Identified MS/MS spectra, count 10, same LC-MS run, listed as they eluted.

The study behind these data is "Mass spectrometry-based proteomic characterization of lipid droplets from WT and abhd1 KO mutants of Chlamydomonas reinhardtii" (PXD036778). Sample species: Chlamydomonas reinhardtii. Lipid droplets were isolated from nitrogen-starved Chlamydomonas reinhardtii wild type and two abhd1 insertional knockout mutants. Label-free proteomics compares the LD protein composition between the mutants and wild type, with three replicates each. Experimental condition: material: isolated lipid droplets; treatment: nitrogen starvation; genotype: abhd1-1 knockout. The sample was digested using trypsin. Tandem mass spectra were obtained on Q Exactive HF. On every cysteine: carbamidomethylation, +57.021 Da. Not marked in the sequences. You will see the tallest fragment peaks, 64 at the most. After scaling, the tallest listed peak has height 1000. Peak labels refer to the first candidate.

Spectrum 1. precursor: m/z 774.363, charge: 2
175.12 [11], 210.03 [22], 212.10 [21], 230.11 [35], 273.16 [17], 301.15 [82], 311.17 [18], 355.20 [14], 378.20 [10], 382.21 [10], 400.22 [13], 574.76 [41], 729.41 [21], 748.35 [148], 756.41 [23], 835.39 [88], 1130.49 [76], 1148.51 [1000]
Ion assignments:
  212.10 b3-H2O
  230.11 b3
  273.16 y3-H2O
  301.15 b4
  355.20 int(AVPS)
  378.20 y4
  382.21 b5-H2O
  400.22 b5
  574.76 y12 2+
  748.35 y8
  835.39 y9
  1130.49 y12-H2O
  1148.51 y12
Proposed sequence: ASAAVPSESPSADSSGK
Reliability: 90%
Elemental formula: C62H102N18O28

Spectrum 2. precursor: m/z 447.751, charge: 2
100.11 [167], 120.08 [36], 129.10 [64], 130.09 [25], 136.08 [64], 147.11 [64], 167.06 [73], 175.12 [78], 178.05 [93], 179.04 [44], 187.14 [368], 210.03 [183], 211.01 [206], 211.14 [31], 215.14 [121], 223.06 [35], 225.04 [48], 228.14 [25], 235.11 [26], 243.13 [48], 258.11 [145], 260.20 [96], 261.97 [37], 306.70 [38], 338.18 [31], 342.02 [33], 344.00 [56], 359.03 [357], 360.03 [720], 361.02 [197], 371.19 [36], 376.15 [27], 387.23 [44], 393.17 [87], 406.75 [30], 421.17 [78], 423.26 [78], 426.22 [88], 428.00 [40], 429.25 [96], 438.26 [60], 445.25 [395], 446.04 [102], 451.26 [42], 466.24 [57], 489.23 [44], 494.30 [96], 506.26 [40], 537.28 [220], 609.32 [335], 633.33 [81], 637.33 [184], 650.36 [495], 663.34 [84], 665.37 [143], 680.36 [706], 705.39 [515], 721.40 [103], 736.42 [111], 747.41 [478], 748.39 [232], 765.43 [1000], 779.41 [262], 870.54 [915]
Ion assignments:
  129.10 y1-H2O
  130.09 y1-NH3
  136.08 immonium Y
  147.11 y1
  187.14 a2
  215.14 b2
  260.20 y2
  423.26 y3
  494.30 y4
  663.34 y6-NH3
  680.36 y6
  748.39 b7
Proposed sequence: TLGEAYLK
Reliability: 99%
Elemental formula: C41H67N9O13

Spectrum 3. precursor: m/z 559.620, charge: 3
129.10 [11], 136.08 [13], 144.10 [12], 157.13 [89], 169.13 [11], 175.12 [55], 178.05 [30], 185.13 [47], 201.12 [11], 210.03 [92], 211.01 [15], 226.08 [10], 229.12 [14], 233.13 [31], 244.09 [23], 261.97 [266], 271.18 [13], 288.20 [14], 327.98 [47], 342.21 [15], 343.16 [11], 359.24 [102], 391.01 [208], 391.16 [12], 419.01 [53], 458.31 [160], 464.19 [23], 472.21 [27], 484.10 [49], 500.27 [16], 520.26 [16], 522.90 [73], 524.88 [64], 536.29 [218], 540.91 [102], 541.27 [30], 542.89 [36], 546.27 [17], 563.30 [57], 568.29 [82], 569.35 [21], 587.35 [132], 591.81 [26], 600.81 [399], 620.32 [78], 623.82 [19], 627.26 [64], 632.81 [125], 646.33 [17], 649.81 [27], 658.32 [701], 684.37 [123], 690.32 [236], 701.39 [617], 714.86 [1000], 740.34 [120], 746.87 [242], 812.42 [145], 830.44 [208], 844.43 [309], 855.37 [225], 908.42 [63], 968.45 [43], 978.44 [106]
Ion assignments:
  136.08 immonium Y
  157.13 a2
  175.12 y1
  185.13 b2
  536.29 y9-CH4SO 2+
  546.27 y4-NH3
  563.30 y4
  568.29 y9 2+
  600.81 y10-CH4SO 2+
  632.81 y10 2+
  646.33 y5-CH4SO
  658.32 y11-CH4SO 2+
  690.32 y11 2+
  714.86 y12-CH4SO 2+
  746.87 y12 2+
  844.43 y7-CH4SO
  908.42 y7
Proposed sequence: ALLDEARPTM[Oxidation]PYQR
Reliability: 90%
Elemental formula: C72H117N21O23S

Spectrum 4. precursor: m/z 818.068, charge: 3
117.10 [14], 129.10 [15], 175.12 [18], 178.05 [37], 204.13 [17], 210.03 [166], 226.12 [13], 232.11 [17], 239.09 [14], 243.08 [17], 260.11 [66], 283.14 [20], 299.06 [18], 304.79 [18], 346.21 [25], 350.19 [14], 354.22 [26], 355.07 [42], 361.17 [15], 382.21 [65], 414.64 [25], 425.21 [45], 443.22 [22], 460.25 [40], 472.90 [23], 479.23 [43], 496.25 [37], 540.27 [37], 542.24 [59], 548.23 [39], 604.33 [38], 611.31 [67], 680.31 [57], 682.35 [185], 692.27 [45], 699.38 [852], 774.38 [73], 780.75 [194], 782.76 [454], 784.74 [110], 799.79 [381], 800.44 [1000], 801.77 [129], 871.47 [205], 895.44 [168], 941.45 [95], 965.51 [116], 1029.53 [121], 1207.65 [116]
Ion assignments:
  129.10 y1-H2O
  204.13 y2
  226.12 int(PAG)
  232.11 a2
  260.11 b2
  283.14 int(PAGG)
  346.21 y4
  350.19 y8 2+
  382.21 int(PAGGV)
  425.21 int(PAANA)
  443.22 y5-NH3
  460.25 y5
  496.25 int(PAANAA)
  542.24 b6
  682.35 y8-NH3
  699.38 y8
  800.44 y9
  871.47 y10
  941.45 b11
  1029.53 y12
Proposed sequence: VCPAGGVTGAAVDGPGGGTATPAANAAGK
Reliability: 90%
Elemental formula: C101H166N32O37S

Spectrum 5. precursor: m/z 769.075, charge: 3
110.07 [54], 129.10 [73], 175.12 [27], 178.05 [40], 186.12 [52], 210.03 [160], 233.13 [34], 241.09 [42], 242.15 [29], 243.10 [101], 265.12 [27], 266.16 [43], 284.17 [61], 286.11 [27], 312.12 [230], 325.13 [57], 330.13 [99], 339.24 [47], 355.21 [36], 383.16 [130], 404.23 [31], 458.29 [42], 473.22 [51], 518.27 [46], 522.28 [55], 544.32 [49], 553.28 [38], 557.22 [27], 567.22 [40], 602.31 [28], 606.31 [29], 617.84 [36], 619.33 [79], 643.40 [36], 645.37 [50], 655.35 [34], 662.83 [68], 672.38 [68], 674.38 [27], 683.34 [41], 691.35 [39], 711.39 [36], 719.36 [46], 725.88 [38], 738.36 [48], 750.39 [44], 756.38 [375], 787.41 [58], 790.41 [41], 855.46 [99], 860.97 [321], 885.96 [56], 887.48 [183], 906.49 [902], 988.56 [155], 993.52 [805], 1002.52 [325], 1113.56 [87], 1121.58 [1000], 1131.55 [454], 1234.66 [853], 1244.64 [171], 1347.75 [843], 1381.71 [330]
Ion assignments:
  110.07 immonium H
  129.10 y1-H2O
  186.12 int(GK)
  243.10 b2
  265.12 int(TY)
  266.16 y2-H2O
  284.17 y2
  312.12 b3-H2O
  330.13 b3
  339.24 int(KPL)
  355.21 y3
  383.16 b4-H2O
  473.22 int(HTYA)
  518.27 y4
  522.28 b10-H2O 2+
  619.33 y5
  655.35 a7
  683.34 b7
  691.35 y11 2+
  725.88 b13 2+
  738.36 y6-H2O
  756.38 y6
  855.46 y7
  885.96 b16-NH3 2+
  906.49 b9-H2O
  988.56 y17 2+
  1002.52 y8
  1113.56 y9-H2O
  1131.55 y9
  1244.64 y10
  1381.71 y11
Proposed sequence: [Acetyl]-AESAGKPLKHLEFVHTYAHK
Reliability: 99%
Elemental formula: C106H161N29O29
Probably co-isolated: GGGGGGGGGASTSVLLQSPHQQLQR, charge 3, m/z 769.39; its peaks: y1 175.12, b5 286.11, y4 544.32, y5 672.38, y8 993.52, y9 1121.58, y10 1234.66, y11 1347.75

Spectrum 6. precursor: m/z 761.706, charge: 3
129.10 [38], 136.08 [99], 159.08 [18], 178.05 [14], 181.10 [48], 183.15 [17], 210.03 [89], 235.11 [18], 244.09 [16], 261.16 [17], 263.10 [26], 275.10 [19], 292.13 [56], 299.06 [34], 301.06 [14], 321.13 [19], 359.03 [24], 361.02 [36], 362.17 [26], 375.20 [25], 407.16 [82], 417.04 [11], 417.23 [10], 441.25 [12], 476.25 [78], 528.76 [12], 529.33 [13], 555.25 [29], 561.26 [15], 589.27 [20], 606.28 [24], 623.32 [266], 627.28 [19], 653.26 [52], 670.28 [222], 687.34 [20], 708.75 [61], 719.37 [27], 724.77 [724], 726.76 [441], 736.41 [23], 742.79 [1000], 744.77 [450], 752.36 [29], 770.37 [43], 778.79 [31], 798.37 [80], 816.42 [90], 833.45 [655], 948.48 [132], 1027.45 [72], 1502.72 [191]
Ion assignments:
  129.10 y1-H2O
  136.08 immonium Y
  261.16 y2
  275.10 b2-NH3
  292.13 b2
  362.17 int(DFV)
  375.20 y3
  407.16 b3
  417.23 y7 2+
  476.25 y4
  555.25 int(PGSANQ)
  606.28 y5-NH3
  623.32 y5
  719.37 y6-NH3
  736.41 y6
  816.42 y7-NH3
  833.45 y7
  948.48 y8
  1502.72 y14
Proposed sequence: YQDFVKPGSANQDPIFTNNK
Reliability: 99%
Elemental formula: C102H151N27O33

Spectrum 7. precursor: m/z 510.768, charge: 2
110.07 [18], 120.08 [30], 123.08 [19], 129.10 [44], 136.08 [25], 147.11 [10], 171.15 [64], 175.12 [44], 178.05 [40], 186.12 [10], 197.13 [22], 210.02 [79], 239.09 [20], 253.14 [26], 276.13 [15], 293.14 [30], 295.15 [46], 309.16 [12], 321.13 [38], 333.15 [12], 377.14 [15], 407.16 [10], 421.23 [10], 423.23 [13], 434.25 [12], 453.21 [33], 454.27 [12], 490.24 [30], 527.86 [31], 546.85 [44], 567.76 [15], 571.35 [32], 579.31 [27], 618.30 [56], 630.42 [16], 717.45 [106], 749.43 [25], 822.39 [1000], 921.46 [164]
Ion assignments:
  120.08 immonium F
  171.15 a2
  175.12 y1
  276.13 int(FQ)
  333.15 int(GFQ)
  490.24 y3
  618.30 y4
  822.39 y6
  921.46 y7
Proposed sequence: VVGFQWER
Reliability: 98%
Elemental formula: C48H69N13O12

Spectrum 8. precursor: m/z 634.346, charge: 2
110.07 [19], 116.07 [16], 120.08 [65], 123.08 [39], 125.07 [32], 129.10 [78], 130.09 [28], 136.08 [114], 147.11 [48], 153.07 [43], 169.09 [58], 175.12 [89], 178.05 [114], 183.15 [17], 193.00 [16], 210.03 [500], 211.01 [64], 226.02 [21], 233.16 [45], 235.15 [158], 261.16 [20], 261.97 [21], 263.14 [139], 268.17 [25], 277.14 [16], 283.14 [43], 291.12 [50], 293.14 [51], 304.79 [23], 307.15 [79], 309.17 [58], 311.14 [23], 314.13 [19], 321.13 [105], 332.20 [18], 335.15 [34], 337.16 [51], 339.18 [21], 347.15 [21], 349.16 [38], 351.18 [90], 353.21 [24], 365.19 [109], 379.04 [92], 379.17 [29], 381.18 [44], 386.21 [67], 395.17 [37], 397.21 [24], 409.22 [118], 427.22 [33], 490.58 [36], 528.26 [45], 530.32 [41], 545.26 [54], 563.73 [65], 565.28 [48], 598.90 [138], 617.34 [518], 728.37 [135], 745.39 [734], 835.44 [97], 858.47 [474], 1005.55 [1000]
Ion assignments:
  120.08 immonium F
  136.08 immonium Y
  175.12 y1
  233.16 int(FL-CO)
  235.15 a2
  261.16 int(FL)
  263.14 b2
  309.17 y6 2+
  617.34 y6
  728.37 y7-NH3
  745.39 y7
  858.47 y8
  1005.55 y9
Proposed sequence: YVFLQSAVNAR
Reliability: 85%
Elemental formula: C58H90N16O16

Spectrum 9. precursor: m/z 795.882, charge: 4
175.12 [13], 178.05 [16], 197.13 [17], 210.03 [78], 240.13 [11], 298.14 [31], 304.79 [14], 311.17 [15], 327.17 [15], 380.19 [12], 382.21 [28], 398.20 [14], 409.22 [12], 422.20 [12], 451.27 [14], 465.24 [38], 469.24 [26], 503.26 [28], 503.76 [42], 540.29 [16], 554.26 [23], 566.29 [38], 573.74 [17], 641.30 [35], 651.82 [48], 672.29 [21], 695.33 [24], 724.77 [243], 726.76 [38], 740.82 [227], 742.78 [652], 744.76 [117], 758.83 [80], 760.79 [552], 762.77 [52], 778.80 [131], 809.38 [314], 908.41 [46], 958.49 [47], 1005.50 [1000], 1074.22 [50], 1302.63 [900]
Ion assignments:
  175.12 y1
  197.13 int(PV)
  240.13 int(APA)
  298.14 int(PAE)
  311.17 int(PVN)
  327.17 b4
  380.19 b5-H2O
  382.21 int(PAAAA)
  398.20 b5
  451.27 y3
  469.24 b6
  503.26 y8 2+
  540.29 b7
  566.29 y4
  651.82 y11 2+
  695.33 y5
  809.38 y6
  1005.50 y8
  1302.63 y11
Proposed sequence: SAPAAAAGDSPGPSTSAPVAGGTPAEPVNEDYLR
Reliability: 90%
Elemental formula: C135H210N38O51

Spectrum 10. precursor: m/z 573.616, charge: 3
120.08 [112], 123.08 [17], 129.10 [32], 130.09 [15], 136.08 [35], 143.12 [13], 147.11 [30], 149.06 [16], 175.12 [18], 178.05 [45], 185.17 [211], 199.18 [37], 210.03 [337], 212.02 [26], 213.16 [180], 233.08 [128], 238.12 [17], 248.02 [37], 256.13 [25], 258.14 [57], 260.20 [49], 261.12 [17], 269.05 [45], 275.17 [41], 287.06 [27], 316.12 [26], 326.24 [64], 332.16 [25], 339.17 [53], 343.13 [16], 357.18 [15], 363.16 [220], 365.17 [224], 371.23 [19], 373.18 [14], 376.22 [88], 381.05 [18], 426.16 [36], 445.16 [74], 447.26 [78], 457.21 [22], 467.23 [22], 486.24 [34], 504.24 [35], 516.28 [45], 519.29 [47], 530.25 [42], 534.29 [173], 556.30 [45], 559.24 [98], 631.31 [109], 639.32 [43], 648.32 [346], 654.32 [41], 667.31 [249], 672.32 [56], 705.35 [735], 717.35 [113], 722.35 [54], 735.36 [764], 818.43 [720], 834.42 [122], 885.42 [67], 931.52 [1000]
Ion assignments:
  120.08 immonium F
  129.10 y1-H2O
  130.09 y1-NH3
  136.08 immonium Y
  147.11 y1
  238.12 int(PAS-H2O)
  256.13 int(PAS)
  258.14 y2-NH3
  261.12 b2
  275.17 y2
  332.16 b3
  357.18 int(PAST)
  376.22 y3
  447.26 y4
  467.23 int(TFFA)
  504.24 int(PASTF)
  516.28 y5-H2O
  534.29 y5
  631.31 y6-NH3
  648.32 y6
  667.31 b6
  717.35 y7-H2O
  735.36 y7
  834.42 y8
  885.42 b8
Proposed sequence: YPASTFFAVSNSATQK
Reliability: 99%
Elemental formula: C78H115N19O25